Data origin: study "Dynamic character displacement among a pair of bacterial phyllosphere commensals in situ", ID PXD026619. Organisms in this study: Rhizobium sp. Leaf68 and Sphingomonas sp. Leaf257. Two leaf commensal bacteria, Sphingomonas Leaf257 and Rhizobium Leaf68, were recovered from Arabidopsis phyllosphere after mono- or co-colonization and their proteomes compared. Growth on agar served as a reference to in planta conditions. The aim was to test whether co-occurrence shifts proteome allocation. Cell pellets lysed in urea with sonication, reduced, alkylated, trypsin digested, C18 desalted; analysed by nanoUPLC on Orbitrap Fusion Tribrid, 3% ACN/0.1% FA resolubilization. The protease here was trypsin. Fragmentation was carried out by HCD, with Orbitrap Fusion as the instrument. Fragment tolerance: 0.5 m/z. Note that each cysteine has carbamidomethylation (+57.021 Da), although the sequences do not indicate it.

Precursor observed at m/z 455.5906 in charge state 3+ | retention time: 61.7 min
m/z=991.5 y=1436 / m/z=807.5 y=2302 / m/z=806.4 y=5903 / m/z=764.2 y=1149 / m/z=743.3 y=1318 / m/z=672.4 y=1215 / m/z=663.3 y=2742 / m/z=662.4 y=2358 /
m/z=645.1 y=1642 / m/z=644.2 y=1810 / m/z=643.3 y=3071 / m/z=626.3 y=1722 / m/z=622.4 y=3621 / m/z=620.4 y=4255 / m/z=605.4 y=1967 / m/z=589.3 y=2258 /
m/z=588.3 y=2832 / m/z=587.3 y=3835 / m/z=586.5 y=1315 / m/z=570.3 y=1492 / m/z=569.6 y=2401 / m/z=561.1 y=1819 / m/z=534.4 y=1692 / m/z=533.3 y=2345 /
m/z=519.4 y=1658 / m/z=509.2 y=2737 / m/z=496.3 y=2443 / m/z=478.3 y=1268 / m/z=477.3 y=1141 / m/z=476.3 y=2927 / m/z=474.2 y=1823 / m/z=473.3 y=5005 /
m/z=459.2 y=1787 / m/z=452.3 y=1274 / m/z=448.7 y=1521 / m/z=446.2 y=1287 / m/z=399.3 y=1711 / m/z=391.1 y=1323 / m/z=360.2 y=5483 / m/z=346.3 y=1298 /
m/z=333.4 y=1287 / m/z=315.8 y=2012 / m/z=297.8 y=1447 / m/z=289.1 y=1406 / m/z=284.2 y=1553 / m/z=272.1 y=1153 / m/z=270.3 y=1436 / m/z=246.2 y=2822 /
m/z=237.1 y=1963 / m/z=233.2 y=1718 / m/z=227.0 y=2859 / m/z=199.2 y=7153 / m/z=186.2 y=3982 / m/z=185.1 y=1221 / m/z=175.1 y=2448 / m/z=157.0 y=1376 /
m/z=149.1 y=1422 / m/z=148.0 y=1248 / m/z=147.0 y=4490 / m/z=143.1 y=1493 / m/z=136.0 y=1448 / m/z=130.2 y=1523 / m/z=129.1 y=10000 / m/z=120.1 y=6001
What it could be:
1. ILFGKWSGTEVK [confident]
Mods: none
Molecular formula: C65H101N15O17
Precursor error: -0.0 ppm
Explained intensity: 36%
Measured neutral mass: 1363.750 Da
Stretches of unproven order: G4-K5, T9-E10
Fragment assignments: 120.1 [immonium F], 129.1 [y1-18], 147.0 [y1], 199.2 [a2], 246.2 [y2], 346.3 [a3], 476.3 [y4], 477.3 [y4 isotope], 533.3 [y5], 570.3 [y10^2], 620.4 [y6], 626.3 [y11^2], 806.4 [y7], 807.5 [y7 isotope], 991.5 [y9]